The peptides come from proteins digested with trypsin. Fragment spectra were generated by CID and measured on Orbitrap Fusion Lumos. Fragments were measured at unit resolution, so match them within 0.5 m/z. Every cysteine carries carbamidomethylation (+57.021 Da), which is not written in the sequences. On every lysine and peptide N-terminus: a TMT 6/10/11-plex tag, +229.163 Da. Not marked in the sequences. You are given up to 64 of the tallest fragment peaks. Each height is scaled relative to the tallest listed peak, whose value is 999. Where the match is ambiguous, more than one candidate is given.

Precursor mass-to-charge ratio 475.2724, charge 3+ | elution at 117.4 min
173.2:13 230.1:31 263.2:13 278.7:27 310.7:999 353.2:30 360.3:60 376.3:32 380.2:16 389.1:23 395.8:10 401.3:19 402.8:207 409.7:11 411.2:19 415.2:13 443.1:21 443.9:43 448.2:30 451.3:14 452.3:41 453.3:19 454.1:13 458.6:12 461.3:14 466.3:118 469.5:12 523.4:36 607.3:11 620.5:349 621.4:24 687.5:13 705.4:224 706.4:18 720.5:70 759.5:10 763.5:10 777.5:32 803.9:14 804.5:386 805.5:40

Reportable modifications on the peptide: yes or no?
Yes, list oxidation on M7.

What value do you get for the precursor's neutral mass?
1422.795 Da; that is (m/z − 1.00728) times 3.

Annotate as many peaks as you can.
310.7 = y_3^2+ | 353.2 = b_4^2+ | 360.3 = y_4^2+ | 376.3 = y_1 | 402.8 = b_5^2+ | 523.4 = y_2 | 620.5 = y_3 | 621.4 = y_3 iso1 | 705.4 = b_4 | 706.4 = b_4 iso1 | 804.5 = b_5 | 805.5 = b_5 iso1

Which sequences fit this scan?
VDFNVPM[Oxidation]K
How sure: probable
Runners-up: M[Oxidation]GATPTPFK [outside chance]